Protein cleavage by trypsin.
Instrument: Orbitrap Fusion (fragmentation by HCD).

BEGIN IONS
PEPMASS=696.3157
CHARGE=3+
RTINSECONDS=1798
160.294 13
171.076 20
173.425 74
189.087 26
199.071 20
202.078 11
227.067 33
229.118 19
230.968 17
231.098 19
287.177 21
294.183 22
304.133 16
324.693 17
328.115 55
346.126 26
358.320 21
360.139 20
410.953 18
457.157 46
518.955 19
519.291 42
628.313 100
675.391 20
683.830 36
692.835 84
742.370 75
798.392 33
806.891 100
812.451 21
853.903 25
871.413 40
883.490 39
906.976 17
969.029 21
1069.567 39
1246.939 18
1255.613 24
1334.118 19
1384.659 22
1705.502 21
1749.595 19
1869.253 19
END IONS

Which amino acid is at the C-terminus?
Lysine, symbol K.

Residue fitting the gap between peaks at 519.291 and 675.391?
Taking the difference yields 156.100, in agreement with arginine (R), residue mass 156.101.

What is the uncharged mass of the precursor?
Taking the proton mass 1.00728 off the m/z and then multiplying by 3 gives 2085.925 Da.

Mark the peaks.
294.183	y2
519.291	y4
675.391	y5
812.451	y6
883.490	y7
1069.567	y9
1255.613	y11
628.313	y11^2
1384.659	y12
692.835	y12^2
742.370	y13^2
806.891	y14^2
871.413	y15^2
346.126	b3
683.830	y12-18^2
227.067	b2-18
328.115	b3-18
457.157	b4-18
229.118	int EV
231.098	int TE
360.139	int TEE

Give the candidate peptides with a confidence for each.
(ac)-SDTEEVEGEGEAHRPQFK
Est. probability: 99%
Also possible: nothing close